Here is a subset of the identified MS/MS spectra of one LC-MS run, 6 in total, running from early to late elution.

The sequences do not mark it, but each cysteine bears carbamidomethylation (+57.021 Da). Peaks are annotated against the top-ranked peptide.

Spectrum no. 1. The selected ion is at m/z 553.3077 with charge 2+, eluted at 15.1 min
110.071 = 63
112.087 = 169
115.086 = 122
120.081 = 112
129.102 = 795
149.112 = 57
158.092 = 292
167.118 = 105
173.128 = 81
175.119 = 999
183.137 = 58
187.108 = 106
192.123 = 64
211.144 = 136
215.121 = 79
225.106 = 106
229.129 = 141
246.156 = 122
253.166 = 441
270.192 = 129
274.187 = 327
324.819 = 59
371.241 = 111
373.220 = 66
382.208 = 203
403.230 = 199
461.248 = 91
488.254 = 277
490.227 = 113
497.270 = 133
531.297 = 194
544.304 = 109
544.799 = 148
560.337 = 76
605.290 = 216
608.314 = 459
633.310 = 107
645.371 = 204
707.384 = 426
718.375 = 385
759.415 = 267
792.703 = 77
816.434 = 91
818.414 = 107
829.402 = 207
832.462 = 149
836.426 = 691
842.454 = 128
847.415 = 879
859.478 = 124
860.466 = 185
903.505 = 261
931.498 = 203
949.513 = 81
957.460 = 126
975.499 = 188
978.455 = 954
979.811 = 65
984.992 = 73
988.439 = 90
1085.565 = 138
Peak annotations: 175.119 (y1 +R); 246.156 (y2 +A); 461.248 (y4 +NT); 608.314 (y5 +F); 707.384 (y6 +V); 836.426 (y7 +E); 270.192 (b2 +LR); 645.371 (b5 +EVF); 759.415 (b6 +N); 860.466 (b7 +T); 931.498 (b8 +A); 158.092 (y1-17); 229.129 (y2-17); 818.414 (y7-18); 975.499 (y8-17); 488.254 (y8-17^2); 253.166 (b2-17); 382.208 (b3-17); 842.454 (b7-18); 371.241 (a3); 832.462 (a7); 903.505 (a8); 544.304 (prec-18^2); 544.799 (prec-17^2); 490.227 (int(EVFN)); 112.087 (Imm-R-17); 120.081 (Imm-F)
Likeliest peptide: LREVFNTAR
Reliability: 0.99
Likely also present: KMELSDEVR, 2+, precursor 553.78. Ions: 274.187 (y2); 403.230 (y3); 605.290 (y5); 718.375 (y6); 847.415 (y7); 978.455 (y8)

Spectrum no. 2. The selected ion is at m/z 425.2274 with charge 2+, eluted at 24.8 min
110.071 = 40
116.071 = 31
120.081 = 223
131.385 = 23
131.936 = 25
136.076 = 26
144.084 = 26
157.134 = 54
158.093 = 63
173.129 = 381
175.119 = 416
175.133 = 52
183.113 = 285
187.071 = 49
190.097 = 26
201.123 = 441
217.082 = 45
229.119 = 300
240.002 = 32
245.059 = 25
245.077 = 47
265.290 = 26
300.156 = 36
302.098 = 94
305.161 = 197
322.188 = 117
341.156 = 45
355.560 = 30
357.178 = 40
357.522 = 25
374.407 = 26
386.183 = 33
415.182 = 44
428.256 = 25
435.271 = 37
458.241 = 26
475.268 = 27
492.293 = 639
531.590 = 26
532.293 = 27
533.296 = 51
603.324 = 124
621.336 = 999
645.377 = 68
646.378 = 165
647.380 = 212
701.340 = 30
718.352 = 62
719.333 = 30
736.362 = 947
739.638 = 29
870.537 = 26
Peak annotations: 175.119 (y1 +R); 322.188 (y2 +F); 435.271 (y3 +L); 492.293 (y4 +G); 621.336 (y5 +E); 736.362 (y6 +D); 229.119 (b2 +LD); 415.182 (b4 +EG); 158.093 (y1-17); 305.161 (y2-17); 475.268 (y4-17); 603.324 (y5-18); 718.352 (y6-18); 719.333 (y6-17); 201.123 (a2); 187.071 (int(EG)); 217.082 (int(DE-28)); 245.077 (int(DE)); 300.156 (int(EGL)); 302.098 (int(DEG)); 120.081 (Imm-F)
Likeliest peptide: LDEGLFR
Reliability: 0.99

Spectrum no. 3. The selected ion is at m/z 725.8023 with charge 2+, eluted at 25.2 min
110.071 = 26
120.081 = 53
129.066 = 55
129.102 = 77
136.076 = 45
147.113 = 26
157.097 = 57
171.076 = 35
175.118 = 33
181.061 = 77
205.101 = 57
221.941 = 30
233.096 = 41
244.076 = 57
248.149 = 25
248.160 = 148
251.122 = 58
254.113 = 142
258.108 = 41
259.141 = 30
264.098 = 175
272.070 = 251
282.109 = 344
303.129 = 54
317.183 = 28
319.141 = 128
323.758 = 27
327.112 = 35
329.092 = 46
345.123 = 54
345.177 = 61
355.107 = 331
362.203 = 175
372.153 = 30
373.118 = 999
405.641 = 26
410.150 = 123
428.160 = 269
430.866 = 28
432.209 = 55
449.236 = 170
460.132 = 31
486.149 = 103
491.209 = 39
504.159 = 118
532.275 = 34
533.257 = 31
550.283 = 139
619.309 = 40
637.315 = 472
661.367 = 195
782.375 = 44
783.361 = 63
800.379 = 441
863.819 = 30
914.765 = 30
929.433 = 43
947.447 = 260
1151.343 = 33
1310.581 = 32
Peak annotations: 147.113 (y1 +K); 248.160 (y2 +T); 362.203 (y3 +N); 449.236 (y4 +S); 550.283 (y5 +T); 637.315 (y6 +S); 800.379 (y7 +Y); 947.447 (y8 +F); 272.070 (b2 +[Gln->pyro-Glu]-QC); 373.118 (b3 +T); 504.159 (b4 +M); 129.102 (y1-18); 345.177 (y3-17); 432.209 (y4-17); 532.275 (y5-18); 533.257 (y5-17); 619.309 (y6-18); 782.375 (y7-18); 929.433 (y8-18); 355.107 (b3-18); 486.149 (b4-18); 244.076 (a2); 345.123 (a3); 205.101 (int(TM-28)); 233.096 (int(TM)); 303.129 (int(TSN)); 120.081 (Imm-F); 136.076 (Imm-Y)
Likeliest peptide: [Gln->pyro-Glu]-QCTMFYSTSNTK
Reliability: 0.99

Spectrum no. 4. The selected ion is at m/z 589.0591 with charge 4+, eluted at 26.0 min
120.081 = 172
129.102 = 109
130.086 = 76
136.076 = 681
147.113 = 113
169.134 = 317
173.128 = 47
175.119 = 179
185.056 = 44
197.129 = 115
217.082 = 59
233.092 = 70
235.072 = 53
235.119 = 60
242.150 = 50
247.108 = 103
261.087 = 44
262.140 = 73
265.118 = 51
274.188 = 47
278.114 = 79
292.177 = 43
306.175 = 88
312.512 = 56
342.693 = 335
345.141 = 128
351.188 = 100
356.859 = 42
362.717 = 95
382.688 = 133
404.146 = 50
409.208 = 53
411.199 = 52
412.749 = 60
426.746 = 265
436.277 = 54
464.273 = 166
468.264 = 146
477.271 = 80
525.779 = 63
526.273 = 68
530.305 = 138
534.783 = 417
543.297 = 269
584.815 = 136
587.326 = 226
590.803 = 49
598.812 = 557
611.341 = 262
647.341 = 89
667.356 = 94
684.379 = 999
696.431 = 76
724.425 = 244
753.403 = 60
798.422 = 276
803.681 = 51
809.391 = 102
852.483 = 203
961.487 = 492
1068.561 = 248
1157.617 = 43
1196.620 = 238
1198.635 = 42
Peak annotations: 175.119 (y1 +R); 274.188 (y2 +V); 530.305 (y4 +QQ); 587.326 (y5 +G); 684.379 (y6 +P); 342.693 (y6^2); 798.422 (y7 +N); 961.487 (y8 +Y); 1157.617 (y10 +PV); 351.188 (b3 +RGH); 464.273 (b4 +L); 611.341 (b5 +F); 306.175 (b5^2); 724.425 (b6 +L); 362.717 (b6^2); 242.150 (b6^3); 852.483 (b7 +Q); 426.746 (b7^2); 477.271 (b8^2 +T); 1068.561 (b9 +D); 534.783 (b9^2); 356.859 (b9^3); 1196.620 (b10 +Q); 598.812 (b10^2); 647.341 (b11^2 +P); 667.356 (y6-17); 468.264 (b8-18^2); 525.779 (b9-18^2); 526.273 (b9-17^2); 436.277 (a4); 696.431 (a6); 169.134 (int(PV-28)); 197.129 (int(PV)); 217.082 (int(TD)); 278.114 (int(YN)); 345.141 (int(QTD)); 411.199 (int(PGQQ)); 120.081 (Imm-F); 136.076 (Imm-Y)
Likeliest peptide: RGHLFLQTDQPVYNPGQQVR
Reliability: 0.99

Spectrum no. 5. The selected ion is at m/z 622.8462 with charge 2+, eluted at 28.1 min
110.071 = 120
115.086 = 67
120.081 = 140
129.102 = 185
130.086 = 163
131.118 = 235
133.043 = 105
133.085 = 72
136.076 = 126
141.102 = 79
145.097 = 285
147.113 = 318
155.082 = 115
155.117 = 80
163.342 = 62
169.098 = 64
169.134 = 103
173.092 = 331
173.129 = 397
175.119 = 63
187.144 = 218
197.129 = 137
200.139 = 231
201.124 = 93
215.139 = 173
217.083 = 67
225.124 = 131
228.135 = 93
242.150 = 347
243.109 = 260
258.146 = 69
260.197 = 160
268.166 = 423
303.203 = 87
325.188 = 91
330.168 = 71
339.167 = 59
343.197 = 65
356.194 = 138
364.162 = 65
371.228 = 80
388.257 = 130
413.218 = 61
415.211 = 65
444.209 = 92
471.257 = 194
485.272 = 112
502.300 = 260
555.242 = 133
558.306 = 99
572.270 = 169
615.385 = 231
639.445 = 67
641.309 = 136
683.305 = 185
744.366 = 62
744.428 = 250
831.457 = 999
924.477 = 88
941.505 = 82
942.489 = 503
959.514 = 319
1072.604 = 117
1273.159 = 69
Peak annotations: 147.113 (y1 +K); 260.197 (y2 +I); 388.257 (y3 +Q); 502.300 (y4 +N); 615.385 (y5 +L); 744.428 (y6 +E); 831.457 (y7 +S); 959.514 (y8 +Q); 1072.604 (y9 +L); 173.092 (b2 +AT); 129.102 (y1-18); 130.086 (y1-17); 371.228 (y3-17); 485.272 (y4-17); 941.505 (y8-18); 942.489 (y8-17); 471.257 (y8-18^2); 155.082 (b2-18); 268.166 (b3-18); 145.097 (a2); 187.144 (int(TL-28)); 197.129 (int(TL-18)); 200.139 (int(LN-28)); 215.139 (int(TL)); 217.083 (int(SE)); 228.135 (int(LN)); 242.150 (int(LQ)); 243.109 (int(NQ)); 325.188 (int(TLQ-18)); 330.168 (int(SEL)); 343.197 (int(TLQ)); 356.194 (int(LNQ)); 444.209 (int(SELN))
Likeliest peptide: ATLQSELNQIK
Reliability: 0.99

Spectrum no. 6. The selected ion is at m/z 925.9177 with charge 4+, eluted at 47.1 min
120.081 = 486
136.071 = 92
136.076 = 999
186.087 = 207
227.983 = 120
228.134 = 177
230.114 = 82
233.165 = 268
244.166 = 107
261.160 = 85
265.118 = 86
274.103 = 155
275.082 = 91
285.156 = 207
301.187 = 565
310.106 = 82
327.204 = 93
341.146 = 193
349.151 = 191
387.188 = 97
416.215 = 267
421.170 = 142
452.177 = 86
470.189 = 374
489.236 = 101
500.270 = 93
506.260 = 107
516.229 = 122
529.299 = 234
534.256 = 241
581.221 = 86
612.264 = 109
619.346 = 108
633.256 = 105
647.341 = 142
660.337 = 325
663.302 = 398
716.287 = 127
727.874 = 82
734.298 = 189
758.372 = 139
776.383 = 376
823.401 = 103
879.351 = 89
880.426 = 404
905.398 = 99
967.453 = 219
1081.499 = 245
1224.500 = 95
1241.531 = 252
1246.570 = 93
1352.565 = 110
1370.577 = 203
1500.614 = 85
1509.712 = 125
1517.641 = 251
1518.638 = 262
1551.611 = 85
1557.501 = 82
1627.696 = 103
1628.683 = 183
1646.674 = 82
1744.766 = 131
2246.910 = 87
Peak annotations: 244.166 (y2 +PK); 301.187 (y3 +G); 416.215 (y4 +D); 529.299 (y5 +L); 660.337 (y6 +M); 823.401 (y7 +Y); 880.426 (y8 +G); 967.453 (y9 +S); 1081.499 (y10 +N); 1241.531 (y11 +C); 1370.577 (y12 +E); 1517.641 (y13 +F); 1744.766 (y15 +VQ); 261.160 (b2 +IF); 534.256 (b5 +SDA); 647.341 (b6 +L); 776.383 (b7 +E); 1224.500 (y11-17); 612.264 (y11-18^2); 1352.565 (y12-18); 1500.614 (y13-17); 1627.696 (y14-18); 1628.683 (y14-17); 758.372 (b7-18); 233.165 (a2); 506.260 (a5); 619.346 (a6); 186.087 (int(GQ)); 228.134 (int(QV)); 265.118 (int(YT)); 274.103 (int(SDA)); 275.082 (int(CN)); 285.156 (int(GQV)); 327.204 (int(QVV)); 341.146 (int(PDQ)); 349.151 (int(YGQ)); 387.188 (int(SDAL)); 421.170 (int(QEY)); 470.189 (int(EPDQ)); 633.256 (int(PDQEY)); 734.298 (int(PDQEYT)); 120.081 (Imm-F); 136.076 (Imm-Y); 1518.638 (y13 M+1)
Likeliest peptide: IFSDALEPDQEYTYGQVVQFECNSGYMLDGPK
Reliability: 0.99

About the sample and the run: Peptides were produced with trypsin as the protease. Acquired on Q Exactive.